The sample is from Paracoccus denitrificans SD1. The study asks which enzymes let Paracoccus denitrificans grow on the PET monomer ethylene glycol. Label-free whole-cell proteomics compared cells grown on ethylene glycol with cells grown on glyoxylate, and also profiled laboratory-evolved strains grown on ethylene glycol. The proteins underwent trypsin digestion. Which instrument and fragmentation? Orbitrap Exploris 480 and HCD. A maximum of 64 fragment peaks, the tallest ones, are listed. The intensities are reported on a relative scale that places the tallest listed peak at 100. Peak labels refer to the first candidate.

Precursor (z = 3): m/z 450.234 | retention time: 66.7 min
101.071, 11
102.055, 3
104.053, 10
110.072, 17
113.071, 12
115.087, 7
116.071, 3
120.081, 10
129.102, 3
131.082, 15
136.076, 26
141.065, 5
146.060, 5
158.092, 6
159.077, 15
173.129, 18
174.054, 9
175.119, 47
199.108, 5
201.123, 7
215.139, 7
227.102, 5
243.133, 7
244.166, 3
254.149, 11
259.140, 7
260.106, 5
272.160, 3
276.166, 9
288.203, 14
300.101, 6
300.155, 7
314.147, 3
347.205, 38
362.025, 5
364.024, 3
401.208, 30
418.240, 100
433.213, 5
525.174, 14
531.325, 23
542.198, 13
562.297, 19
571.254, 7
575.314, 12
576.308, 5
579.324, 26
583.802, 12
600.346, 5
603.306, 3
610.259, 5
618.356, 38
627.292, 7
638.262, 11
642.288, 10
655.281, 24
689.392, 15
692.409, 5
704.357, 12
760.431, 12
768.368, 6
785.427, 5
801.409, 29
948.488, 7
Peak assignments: immonium E 102.055, immonium M 104.053, a2 131.082, b2-H2O 141.065, y1-NH3 158.092, b2 159.077, internal SL-CO 173.129, y1 175.119, internal SL 201.123, internal TL 215.139, internal LE 243.133, a3 244.166, b3-H2O 254.149, y2-NH3 259.140, internal GMA 260.106, b3 272.160, y2 276.166, internal LEG 300.155, y3 347.205, y4 418.240, y5 531.325, b6-H2O 571.254, y6-H2O 600.346, y6 618.356, b7-H2O 642.288, y7 689.392, y8 760.431, y10 948.488
Candidate sequences:
1. GTLEGMAASLAATR | confident
Monoisotopic mass: 1347.6816 Da
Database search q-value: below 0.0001
From protein: Pyruvate dehydrogenase complex repressor (Pden_2929, A1B669)
Residues: 104-117